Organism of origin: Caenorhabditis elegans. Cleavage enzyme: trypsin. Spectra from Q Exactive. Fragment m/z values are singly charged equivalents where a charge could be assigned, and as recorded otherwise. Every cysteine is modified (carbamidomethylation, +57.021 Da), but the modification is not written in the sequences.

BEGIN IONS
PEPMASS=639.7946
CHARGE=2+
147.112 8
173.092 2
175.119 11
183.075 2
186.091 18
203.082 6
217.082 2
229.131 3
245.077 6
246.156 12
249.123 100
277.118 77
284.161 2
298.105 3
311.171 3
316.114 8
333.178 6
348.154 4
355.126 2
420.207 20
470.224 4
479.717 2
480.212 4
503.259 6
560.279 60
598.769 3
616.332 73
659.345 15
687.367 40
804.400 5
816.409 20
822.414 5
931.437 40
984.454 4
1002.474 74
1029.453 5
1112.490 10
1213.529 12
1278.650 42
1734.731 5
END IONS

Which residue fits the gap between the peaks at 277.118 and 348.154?
The step is 71.036; alanine (A) has residue mass 71.037 and matches it.

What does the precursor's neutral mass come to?
A neutral mass of 1277.575 Da follows from (m/z − 1.00728) × 2.

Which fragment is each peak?
147.112 y1; 333.178 y3; 420.207 y4; 616.332 y6; 687.367 y7; 816.409 y8; 931.437 y9; 1002.474 y10; 277.118 b2; 348.154 b3; 984.454 y10-H2O; 249.123 a2; 217.082 int. N(+0.98)E-CO; 245.077 int. N(+0.98)E; 284.161 int. PVS; 298.105 int. EAN(+0.98)-H2O; 316.114 int. EAN(+0.98); 470.224 int. PVSGE

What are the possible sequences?
  FEAN(+0.98)EAPVSGEK (confidence 99%)

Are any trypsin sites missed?
Missed sites: 0.

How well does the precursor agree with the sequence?
We calculate m/z 639.7961, so the error is -2.3 ppm.